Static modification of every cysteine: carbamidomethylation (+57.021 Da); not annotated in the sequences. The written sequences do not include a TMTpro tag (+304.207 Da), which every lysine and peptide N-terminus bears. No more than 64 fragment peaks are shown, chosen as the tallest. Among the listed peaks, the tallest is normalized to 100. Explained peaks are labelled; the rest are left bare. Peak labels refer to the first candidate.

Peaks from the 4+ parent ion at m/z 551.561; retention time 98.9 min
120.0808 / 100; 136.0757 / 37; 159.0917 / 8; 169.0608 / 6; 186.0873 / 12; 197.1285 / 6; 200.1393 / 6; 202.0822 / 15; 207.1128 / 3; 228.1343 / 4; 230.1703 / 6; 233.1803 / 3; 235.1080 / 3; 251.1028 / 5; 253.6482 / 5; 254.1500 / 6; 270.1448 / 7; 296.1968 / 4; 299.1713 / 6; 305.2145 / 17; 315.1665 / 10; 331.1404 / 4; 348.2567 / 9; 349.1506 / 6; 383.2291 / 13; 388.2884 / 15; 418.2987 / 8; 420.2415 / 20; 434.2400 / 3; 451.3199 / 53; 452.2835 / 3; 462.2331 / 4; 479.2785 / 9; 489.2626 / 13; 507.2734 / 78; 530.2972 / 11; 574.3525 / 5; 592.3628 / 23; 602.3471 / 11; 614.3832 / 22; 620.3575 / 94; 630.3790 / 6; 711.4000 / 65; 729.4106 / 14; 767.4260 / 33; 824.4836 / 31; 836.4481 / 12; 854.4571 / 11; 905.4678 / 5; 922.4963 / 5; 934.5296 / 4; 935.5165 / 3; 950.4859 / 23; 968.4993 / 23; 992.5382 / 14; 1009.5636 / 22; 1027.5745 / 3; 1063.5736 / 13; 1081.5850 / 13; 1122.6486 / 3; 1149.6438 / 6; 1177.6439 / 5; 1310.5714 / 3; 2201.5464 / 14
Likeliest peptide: unidentified
Precursor neutral mass: 2202.215 Da

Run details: Sample species: Rattus norvegicus. Digestion of the proteins employed trypsin. Tandem mass spectra were obtained on Q Exactive HF.